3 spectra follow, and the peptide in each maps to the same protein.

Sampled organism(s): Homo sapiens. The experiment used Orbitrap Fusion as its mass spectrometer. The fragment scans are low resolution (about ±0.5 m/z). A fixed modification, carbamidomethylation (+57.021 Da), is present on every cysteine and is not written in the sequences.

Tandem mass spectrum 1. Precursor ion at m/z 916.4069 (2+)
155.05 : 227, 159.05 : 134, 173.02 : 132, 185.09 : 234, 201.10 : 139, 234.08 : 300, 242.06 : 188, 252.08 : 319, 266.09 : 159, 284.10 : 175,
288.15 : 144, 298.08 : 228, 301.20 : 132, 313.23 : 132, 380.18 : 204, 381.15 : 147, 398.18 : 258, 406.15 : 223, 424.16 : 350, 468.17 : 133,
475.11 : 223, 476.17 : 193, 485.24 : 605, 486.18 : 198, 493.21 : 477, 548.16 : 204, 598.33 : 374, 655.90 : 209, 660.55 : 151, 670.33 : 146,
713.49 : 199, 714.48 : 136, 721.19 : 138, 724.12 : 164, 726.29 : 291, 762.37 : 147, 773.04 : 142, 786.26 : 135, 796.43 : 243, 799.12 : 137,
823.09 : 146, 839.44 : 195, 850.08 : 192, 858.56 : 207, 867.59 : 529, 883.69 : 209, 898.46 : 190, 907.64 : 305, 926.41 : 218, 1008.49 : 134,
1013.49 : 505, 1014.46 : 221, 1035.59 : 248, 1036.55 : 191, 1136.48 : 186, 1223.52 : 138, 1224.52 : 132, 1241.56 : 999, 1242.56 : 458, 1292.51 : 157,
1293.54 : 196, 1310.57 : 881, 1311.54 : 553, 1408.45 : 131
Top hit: DGDK[Label:13C(6)15N(2)]S[Phospho]PMSSLQISNEK[Label:13C(6)15N(2)] (0.99)
Marked peaks:
ion	m/z
y1	155.05
y2	284.10
y3	398.18
y4	485.24
y5	598.33
y6	726.29
y7	839.44
y8	926.41
y9	1013.49
y11	1241.56
y12	1408.45
y13(2+)	773.04
b2	173.02
b3	288.15
b4	424.16
y2-H2O	266.09
y3-H2O	380.18
y4-NH3	468.17
y12-H3PO4	1310.57
y12-H3PO4(2+)	655.90
b4-H2O	406.15
b5-H3PO4	493.21
b7-H3PO4	721.19
b10-H3PO4	1008.49
b11-H3PO4	1136.48
precursor-H3PO4(2+)	867.59
precursor-H2O(2+)	907.64
y4 isotope	486.18
y9 isotope	1014.46
y11 isotope	1242.56
y12-H3PO4 isotope	1311.54

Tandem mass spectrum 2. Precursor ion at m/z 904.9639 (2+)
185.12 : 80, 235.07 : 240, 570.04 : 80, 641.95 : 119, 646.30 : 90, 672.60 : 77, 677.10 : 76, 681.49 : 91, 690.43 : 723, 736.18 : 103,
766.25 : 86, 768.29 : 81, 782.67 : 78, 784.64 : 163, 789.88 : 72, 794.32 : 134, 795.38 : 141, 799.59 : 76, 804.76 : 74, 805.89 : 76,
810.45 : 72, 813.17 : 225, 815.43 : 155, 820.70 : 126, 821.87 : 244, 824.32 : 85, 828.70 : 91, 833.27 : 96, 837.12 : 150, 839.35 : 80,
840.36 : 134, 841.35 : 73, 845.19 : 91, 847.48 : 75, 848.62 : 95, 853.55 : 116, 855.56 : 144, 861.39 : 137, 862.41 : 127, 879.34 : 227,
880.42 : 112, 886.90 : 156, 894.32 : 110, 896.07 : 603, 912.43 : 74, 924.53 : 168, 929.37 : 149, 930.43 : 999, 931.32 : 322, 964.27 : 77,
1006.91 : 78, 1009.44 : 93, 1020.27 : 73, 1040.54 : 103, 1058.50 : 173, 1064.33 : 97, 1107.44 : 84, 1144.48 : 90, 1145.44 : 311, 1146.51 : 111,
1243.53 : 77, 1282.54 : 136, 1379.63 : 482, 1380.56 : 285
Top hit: LSQTPHSQPPR[Label:13C(6)15N(4)]PGTCK[Label:13C(6)15N(2)] (0.99)
Marked peaks:
ion	m/z
y6	736.18
y7	833.27
y8	930.43
y9	1058.50
y10	1145.44
y11	1282.54
y11(2+)	641.95
y12	1379.63
y12(2+)	690.43
y14(2+)	804.76
y15(2+)	848.62
b8	879.34
y7-H2O	815.43
y8-H2O	912.43
y9-H2O	1040.54
y15-H2O(2+)	839.35
b6-H2O	646.30
b8-H2O	861.39
precursor-H2O(2+)	896.07
b8 isotope	880.42
y8 isotope	931.32
y10 isotope	1146.51
y12 isotope	1380.56

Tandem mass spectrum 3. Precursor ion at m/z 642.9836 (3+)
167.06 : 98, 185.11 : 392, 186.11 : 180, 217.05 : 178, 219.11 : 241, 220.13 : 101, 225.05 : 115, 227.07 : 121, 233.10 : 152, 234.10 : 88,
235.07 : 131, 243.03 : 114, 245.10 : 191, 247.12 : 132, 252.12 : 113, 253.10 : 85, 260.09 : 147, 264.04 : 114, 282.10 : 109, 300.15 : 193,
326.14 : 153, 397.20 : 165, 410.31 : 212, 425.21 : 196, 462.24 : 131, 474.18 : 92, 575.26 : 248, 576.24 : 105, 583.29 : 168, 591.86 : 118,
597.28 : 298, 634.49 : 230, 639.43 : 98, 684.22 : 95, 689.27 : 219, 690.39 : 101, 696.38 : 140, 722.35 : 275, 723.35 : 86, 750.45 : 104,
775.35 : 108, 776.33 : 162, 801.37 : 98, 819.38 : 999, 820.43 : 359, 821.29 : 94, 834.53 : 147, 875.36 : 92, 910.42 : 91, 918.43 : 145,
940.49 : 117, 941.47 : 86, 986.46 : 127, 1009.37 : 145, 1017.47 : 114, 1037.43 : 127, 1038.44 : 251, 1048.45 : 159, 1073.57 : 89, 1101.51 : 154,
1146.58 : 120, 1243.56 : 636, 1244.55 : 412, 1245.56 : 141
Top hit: MQTADHPEVVPFLYNR[Label:13C(6)15N(4)] (0.99)
Marked peaks:
ion	m/z
y1	185.11
y3	462.24
y4	575.26
y5	722.35
y6	819.38
y6(2+)	410.31
y7	918.43
y8	1017.47
y9	1146.58
y10	1243.56
y14(2+)	834.53
b2	260.09
b6	684.22
b8	910.42
b9	1009.37
y1-H2O	167.06
y2-NH3	282.10
y6-H2O	801.37
b2-NH3	243.03
y4 isotope	576.24
y5 isotope	723.35
y6 isotope	820.43
y10 isotope	1244.55

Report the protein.
Death domain-associated protein 6 (DAXX, Q9UER7).

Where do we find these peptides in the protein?
MQTADHPEVVPFLYNR (76-91), DGDKSPMSSLQISNEK (491-506), LSQTPHSQPPRPGTCK (706-721).

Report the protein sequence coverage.
The peptides cover 48 of the 740 residues, i.e. 6%.